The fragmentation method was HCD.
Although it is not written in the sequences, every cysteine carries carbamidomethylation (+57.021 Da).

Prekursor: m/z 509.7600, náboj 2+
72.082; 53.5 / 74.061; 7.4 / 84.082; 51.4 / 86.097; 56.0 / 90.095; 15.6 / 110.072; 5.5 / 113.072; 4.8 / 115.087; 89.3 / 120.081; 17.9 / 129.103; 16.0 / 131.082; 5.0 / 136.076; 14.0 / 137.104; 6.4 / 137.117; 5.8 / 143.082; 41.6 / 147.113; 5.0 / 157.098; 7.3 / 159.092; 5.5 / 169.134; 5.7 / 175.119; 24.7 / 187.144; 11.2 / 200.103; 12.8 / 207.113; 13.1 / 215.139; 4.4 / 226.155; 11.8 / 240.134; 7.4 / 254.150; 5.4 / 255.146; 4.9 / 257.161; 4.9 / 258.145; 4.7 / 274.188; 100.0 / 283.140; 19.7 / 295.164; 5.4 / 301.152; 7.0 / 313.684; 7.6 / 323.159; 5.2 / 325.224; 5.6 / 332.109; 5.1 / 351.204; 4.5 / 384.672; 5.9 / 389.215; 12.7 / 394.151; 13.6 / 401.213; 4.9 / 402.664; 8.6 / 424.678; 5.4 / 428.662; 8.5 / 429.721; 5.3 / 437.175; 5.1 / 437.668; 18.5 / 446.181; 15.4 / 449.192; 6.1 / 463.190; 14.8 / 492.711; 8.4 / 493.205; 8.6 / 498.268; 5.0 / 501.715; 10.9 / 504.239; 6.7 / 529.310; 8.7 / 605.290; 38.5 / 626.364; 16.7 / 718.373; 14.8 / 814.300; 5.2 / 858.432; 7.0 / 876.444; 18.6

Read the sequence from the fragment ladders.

Neutral precursor mass: 1017.505 Da, from m/z 509.7600 at charge 2+.

Starting from water plus a proton (19.018), the y series reads from the C-terminus:
y1 175.119: +156.101 = R
y2 274.188: +99.069 = V
y3 389.215: +115.027 = D
y4 504.239: +115.024 = D
y5 605.290: +101.051 = T
y6 718.373: +113.083 = L/I
y8 876.444: +158.071 = perhaps A + S, or G + T (order unknown)
From the final y ion to the whole peptide (MH+): 142.07 = perhaps A + A

Stepping through the b ions from the N-terminus, beginning from a proton (1.007):
b(n) 143.082: +142.075 = perhaps A + A
b(n) 200.103: +57.021 = G
b(n) 301.152: +101.049 = T

Sequence with mass gaps: [142.075 Da]GTLTDDVR. L is written for L/I.

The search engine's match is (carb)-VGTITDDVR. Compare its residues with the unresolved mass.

142.075 Da is (carb)-V, whose residues add up to 142.074.
The whole peptide comes to 1017.509 Da, against 1017.505 measured.

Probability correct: 0.99
Peak labels:
72.08: immonium V
74.06: immonium T
86.10: immonium L/I
115.09: a1
143.08: b1
175.12: y1
187.14: int(TI-28)
200.10: b2
215.14: int(TI)
257.16: y2-17
274.19: y2
283.14: b3-18
301.15: b3
332.11: int(TDD)
389.22: y3
401.21: y7-18^2
429.72: y8-18^2
504.24: y4
605.29: y5
718.37: y6
858.43: y8-18
876.44: y8